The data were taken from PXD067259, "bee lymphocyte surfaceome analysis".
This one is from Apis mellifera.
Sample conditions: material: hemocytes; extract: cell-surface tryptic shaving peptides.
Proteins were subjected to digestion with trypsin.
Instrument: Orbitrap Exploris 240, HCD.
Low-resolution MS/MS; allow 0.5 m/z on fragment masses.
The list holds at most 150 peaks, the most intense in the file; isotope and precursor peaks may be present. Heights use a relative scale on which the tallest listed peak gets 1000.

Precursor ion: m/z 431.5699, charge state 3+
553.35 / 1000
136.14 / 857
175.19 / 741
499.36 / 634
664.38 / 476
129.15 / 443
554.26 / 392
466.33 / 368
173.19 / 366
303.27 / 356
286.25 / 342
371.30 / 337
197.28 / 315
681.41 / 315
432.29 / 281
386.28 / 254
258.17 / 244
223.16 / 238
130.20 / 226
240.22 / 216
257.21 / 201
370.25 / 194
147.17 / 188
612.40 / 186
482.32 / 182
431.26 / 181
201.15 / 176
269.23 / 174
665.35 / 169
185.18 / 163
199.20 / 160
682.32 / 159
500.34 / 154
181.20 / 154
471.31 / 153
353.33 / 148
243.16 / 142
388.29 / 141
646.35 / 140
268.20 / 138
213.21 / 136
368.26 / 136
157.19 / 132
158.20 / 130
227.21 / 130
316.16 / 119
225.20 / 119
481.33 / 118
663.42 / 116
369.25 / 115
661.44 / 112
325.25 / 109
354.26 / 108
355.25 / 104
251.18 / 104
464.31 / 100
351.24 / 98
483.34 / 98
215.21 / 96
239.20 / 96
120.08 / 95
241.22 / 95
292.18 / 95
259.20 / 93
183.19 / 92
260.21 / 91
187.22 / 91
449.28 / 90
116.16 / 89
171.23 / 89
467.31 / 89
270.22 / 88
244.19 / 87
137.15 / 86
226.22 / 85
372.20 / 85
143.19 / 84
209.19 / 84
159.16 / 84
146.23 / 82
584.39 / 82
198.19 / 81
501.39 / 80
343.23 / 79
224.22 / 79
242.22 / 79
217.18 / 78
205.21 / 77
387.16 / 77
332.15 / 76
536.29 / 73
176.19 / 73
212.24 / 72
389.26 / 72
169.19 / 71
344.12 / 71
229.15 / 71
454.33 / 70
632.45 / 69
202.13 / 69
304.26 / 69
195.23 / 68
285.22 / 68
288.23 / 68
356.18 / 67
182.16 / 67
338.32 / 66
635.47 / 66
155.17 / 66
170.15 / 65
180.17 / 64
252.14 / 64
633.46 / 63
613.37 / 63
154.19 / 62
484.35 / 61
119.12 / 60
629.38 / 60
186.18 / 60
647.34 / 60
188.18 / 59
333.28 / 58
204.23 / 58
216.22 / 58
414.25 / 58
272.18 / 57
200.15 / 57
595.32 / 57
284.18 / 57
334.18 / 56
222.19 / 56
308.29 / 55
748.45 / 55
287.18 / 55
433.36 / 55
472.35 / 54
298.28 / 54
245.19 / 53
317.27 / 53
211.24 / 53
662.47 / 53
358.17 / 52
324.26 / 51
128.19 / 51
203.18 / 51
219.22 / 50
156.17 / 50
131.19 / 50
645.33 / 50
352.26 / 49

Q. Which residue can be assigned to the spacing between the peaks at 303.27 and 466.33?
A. It works out to 163.06, which fits tyrosine (Y) (residue mass 163.06).

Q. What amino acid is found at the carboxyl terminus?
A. Arginine, symbol R.

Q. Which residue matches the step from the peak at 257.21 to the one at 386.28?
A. A residue mass of 129.04, that of glutamate (E), matches the observed gap of 129.07.

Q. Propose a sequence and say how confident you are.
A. KQELLQSYQR
Probability correct: 99%

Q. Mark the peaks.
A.
y4	553.35
Y immonium	136.14
y1	175.19
b4	499.36
b2 2+	129.15
y4 iso1	554.26
y3	466.33
y2	303.27
y2-NH3	286.25
y5	681.41
b3	386.28
b2-NH3	240.22
b2	257.21
b5	612.40
b4-NH3	482.32
y5 iso1	682.32
b4 iso1	500.34
b3-H2O	368.26
y1-H2O	157.19
b4-H2O	481.33
b2-H2O	239.20
y3-NH3	449.28
y3 iso1	467.31
b3 iso1	387.16
b5 iso1	613.37

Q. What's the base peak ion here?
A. m/z 553.35 is labelled y4, which refers to the last 4 residues (SYQR), charge 1+.

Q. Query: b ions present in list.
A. b2, b3, b4 and b5.

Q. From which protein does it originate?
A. Ribosomal protein L19 (rpl19, A0A7M7LQA9), residues 181 to 190.